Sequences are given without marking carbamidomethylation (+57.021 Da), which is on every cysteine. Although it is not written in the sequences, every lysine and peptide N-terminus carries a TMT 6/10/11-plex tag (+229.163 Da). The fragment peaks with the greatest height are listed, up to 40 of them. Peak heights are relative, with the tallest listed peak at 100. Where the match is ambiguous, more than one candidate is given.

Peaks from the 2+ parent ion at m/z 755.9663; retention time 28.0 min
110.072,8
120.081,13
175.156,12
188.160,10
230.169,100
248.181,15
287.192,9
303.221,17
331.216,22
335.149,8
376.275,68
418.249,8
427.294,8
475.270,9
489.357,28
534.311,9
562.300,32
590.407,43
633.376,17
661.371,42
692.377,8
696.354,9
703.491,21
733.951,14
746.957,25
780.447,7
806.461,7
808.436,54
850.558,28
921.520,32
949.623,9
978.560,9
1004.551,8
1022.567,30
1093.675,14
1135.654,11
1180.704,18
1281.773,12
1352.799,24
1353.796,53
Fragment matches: 376.275 (y1 +K), 489.357 (y2 +L), 590.407 (y3 +T), 703.491 (y4 +I), 850.558 (y5 +F), 949.623 (y6 +V), 1093.675 (y8 +GS), 1180.704 (y9 +S), 331.216 (b1 +T), 418.249 (b2 +S), 475.270 (b3 +G), 562.300 (b4 +S), 661.371 (b5 +V), 808.436 (b6 +F), 921.520 (b7 +I), 1022.567 (b8 +T), 1135.654 (b9 +L), 1004.551 (b8-H2O), 303.221 (a1), 633.376 (a5), 780.447 (a6), 746.957 (precursor-H2O(2+)), 120.081 (immonium F), 230.169 (intact tag)
Best match: TSGSVFITLK [very high, 99%]
Error: +0.5 ppm
Matched intensity: 75%
Bond coverage: 9 of 9
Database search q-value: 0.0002

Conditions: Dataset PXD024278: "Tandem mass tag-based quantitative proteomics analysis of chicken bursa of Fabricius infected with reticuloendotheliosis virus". The biological source of the sample is Gallus gallus. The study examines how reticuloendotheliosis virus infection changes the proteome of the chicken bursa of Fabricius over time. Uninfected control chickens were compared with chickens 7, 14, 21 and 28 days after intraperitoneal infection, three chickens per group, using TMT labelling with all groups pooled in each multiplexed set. Sample details: strain: specific-pathogen-free chicken; material: bursa of Fabricius; fraction: 5. The protein sample was treated with trypsin for digestion. Tandem mass spectra were obtained on Q Exactive Plus by means of HCD fragmentation.